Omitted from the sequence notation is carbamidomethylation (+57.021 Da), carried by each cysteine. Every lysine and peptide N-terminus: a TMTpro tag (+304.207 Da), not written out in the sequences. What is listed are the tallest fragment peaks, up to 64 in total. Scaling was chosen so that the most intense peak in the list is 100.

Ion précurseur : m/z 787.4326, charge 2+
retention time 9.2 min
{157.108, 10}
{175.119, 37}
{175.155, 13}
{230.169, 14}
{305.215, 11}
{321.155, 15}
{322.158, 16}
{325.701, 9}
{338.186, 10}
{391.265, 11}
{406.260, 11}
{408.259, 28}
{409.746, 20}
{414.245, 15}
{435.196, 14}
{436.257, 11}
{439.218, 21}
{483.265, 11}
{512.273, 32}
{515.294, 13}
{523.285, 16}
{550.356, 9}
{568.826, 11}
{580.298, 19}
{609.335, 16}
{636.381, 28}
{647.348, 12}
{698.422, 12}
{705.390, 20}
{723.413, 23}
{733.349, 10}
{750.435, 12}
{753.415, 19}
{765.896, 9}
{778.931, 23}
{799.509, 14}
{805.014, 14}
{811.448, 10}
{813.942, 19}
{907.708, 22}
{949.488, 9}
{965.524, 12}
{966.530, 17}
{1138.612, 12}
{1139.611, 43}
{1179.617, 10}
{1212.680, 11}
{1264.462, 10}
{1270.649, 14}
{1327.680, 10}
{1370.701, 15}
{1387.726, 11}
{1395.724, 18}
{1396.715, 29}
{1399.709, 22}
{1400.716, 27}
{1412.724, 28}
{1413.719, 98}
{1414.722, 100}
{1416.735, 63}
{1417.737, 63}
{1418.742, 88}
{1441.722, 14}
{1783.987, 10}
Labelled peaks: [(175.119, "y1"), (636.381, "b3"), (408.259, "a1"), (723.413, "b4"), (778.931, "precursor-NH3²⁺"), (705.390, "b4-H2O"), (609.335, "y5"), (523.285, "b2"), (321.155, "y2-NH3"), (965.524, "b6"), (1138.612, "y10"), (305.215, "tag ion"), (436.257, "b1"), (338.186, "y2"), (157.108, "y1-H2O")]
Leading candidate: MSLSLEVATYR [99%]
Chemical formula: C63[13C]7H117N15[15N]2O21S
Intensity explained: 20%
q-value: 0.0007

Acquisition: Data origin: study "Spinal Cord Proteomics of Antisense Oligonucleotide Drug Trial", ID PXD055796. Species: Homo sapiens. Enzyme used for proteolysis: trypsin. Peptides were fragmented with HCD and the spectra were recorded on Orbitrap Astral.